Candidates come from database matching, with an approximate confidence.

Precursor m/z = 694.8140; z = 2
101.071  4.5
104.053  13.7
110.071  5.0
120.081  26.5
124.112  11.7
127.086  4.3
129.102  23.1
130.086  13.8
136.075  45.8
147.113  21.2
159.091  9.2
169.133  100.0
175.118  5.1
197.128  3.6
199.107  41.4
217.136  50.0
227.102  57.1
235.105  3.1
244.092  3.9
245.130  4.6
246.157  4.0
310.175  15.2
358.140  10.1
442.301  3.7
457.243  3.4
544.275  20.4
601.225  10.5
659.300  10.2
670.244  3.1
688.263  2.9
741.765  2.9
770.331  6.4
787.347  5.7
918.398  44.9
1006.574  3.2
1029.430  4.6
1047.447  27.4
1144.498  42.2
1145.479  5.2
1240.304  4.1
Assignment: LMPEMQDSFYK 99%
PTMs: none
Monoisotopic mass: 1387.6152 Da
Mass error: -1.3 ppm
Matched intensity: 74%
Cleavages seen: 8 of 10
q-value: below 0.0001
Protein match: Uncharacterized protein (HMPREF9195_00429, A0AA87NTM1)
Measured neutral mass: 1387.613 Da
Residues whose order the peaks leave open: L1-M2, M5-Q6
Peak assignments: 147.11: y1 +K; 310.18: y2 +Y; 457.24: y3 +F; 544.28: y4 +S; 659.30: y5 +D; 918.40: y7 +MQ; 1047.45: y8 +E; 1144.50: y9 +P; 245.13: b2 +LM; 129.10: y1-H2O; 130.09: y1-NH3; 770.33: y6-NH3; 1029.43: y8-H2O; 217.14: a2; 199.11: internal-PE-CO; 227.10: internal-PE; 235.11: internal-SF; 244.09: internal-QD; 358.14: internal-MPE; 601.23: internal-PEMQD; 101.07: imm Q; 104.05: imm M; 120.08: imm F; 136.08: imm Y

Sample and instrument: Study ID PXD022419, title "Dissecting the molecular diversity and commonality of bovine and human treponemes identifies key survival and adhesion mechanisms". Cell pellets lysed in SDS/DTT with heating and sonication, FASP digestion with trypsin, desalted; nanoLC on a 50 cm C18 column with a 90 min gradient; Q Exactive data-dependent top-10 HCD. Peptides were produced with trypsin as the protease. Measured on Q Exactive.